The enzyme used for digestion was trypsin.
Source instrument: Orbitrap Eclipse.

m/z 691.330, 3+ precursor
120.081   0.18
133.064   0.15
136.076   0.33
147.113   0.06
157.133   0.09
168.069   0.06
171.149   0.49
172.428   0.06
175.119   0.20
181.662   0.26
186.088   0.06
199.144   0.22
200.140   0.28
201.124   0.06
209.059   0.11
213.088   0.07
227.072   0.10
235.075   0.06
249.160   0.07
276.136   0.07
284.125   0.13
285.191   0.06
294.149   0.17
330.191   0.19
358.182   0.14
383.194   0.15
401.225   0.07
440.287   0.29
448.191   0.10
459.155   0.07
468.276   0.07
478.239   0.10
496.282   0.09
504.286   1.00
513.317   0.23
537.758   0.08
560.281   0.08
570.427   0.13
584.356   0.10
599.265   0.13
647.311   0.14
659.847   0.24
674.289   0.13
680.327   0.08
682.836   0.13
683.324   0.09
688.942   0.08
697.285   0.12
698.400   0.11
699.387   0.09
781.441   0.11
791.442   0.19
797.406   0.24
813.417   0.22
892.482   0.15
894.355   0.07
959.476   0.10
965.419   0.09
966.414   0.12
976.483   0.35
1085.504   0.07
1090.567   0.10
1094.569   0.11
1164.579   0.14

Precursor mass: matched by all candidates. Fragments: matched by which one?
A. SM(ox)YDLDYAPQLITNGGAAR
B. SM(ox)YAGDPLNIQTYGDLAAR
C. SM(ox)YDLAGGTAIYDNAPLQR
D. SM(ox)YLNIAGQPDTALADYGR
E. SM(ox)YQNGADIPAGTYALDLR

SM(ox)YDLAGGTAIYDNAPLQR, candidate C. b and y ions matched: 2 for A, 4 for B, 9 for C, 3 for D and 2 for E.

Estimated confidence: 0.99
What each peak is:
mz,ion
136.076,Imm-Y
175.119,y1
186.088,internal-AGG
235.075,b2
496.282,y4-NH3
513.317,y4
584.356,y5
659.847,y12++
697.285,b6
698.400,y6
813.417,y7
894.355,b9-H2O
959.476,y8-NH3
965.419,b10-H2O
976.483,y8